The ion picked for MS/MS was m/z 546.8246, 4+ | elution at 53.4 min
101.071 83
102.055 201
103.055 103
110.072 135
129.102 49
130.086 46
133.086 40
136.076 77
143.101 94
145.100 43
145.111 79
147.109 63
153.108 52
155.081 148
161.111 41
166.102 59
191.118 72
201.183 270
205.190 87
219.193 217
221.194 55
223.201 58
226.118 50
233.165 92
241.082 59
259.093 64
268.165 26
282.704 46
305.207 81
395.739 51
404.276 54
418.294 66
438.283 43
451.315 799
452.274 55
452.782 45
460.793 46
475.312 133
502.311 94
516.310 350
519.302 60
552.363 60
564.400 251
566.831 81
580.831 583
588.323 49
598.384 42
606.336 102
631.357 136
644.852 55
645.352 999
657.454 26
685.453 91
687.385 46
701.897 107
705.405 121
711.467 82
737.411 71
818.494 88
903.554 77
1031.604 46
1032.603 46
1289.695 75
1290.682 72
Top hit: [iTRAQ8plex]-K[Acetyl]VESLQEEIAFLK[iTRAQ8plex] (prob. 80%)
Peak identities:
imm Q	101.071
imm E	102.055
internal EE-18	241.082
internal EE	259.093
y2^2	282.704
b4^2	395.739
y1	451.315
b5^2	452.274
b1	475.312
b6^2	516.310
y2	564.400
b7^2	580.831
b8^2	645.352
b9^2	701.897
y3	711.467
b10^2	737.411
b5	903.554
b6	1031.604
b6+i	1032.603
b8	1289.695

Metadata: The enzyme used for digestion was trypsin. MS instrument: Q Exactive.